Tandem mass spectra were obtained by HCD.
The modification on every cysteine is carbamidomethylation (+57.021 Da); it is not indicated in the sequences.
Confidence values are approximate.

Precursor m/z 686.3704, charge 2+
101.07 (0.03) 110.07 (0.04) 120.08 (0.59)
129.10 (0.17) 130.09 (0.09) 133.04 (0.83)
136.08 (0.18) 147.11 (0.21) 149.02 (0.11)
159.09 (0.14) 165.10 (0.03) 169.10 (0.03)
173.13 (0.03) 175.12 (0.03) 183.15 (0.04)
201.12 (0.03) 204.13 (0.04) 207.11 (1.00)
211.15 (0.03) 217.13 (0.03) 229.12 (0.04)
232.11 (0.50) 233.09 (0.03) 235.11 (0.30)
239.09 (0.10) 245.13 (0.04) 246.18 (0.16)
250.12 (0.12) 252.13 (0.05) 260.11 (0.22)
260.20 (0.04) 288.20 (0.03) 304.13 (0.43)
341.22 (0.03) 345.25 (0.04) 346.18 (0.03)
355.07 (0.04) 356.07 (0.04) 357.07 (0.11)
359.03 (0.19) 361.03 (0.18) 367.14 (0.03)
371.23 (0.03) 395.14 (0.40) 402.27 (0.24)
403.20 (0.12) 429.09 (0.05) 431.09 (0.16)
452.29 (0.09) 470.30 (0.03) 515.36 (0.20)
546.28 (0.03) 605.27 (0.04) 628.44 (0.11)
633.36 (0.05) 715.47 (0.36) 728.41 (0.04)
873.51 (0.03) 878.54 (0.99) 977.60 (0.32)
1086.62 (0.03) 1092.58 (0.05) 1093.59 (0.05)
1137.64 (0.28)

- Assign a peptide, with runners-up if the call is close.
  SFCVYSILGVVK - high, 99%

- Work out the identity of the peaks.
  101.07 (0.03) [?] 110.07 (0.04) [?] 120.08 (0.59) [immonium F]
129.10 (0.17) [y1-H2O] 130.09 (0.09) [y1-NH3] 133.04 (0.83) [immonium C(cam)]
136.08 (0.18) [immonium Y] 147.11 (0.21) [y1] 149.02 (0.11) [?]
159.09 (0.14) [?] 165.10 (0.03) [?] 169.10 (0.03) [?]
173.13 (0.03) [int(SI-CO)] 175.12 (0.03) [?] 183.15 (0.04) [?]
201.12 (0.03) [int(SI)] 204.13 (0.04) [?] 207.11 (1.00) [a2]
211.15 (0.03) [?] 217.13 (0.03) [?] 229.12 (0.04) [?]
232.11 (0.50) [int(CV-CO)] 233.09 (0.03) [?] 235.11 (0.30) [b2]
239.09 (0.10) [?] 245.13 (0.04) [?] 246.18 (0.16) [y2]
250.12 (0.12) [?] 252.13 (0.05) [?] 260.11 (0.22) [int(CV)]
260.20 (0.04) [?] 288.20 (0.03) [?] 304.13 (0.43) [?]
341.22 (0.03) [?] 345.25 (0.04) [y3] 346.18 (0.03) [?]
355.07 (0.04) [?] 356.07 (0.04) [?] 357.07 (0.11) [?]
359.03 (0.19) [?] 361.03 (0.18) [?] 367.14 (0.03) [a3]
371.23 (0.03) [int(SILG)] 395.14 (0.40) [b3] 402.27 (0.24) [y4]
403.20 (0.12) [?] 429.09 (0.05) [?] 431.09 (0.16) [?]
452.29 (0.09) [?] 470.30 (0.03) [?] 515.36 (0.20) [y5]
546.28 (0.03) [?] 605.27 (0.04) [?] 628.44 (0.11) [y6]
633.36 (0.05) [?] 715.47 (0.36) [y7] 728.41 (0.04) [?]
873.51 (0.03) [?] 878.54 (0.99) [y8] 977.60 (0.32) [y9]
1086.62 (0.03) [?] 1092.58 (0.05) [?] 1093.59 (0.05) [?]
1137.64 (0.28) [y10]

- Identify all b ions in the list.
  b2 and b3.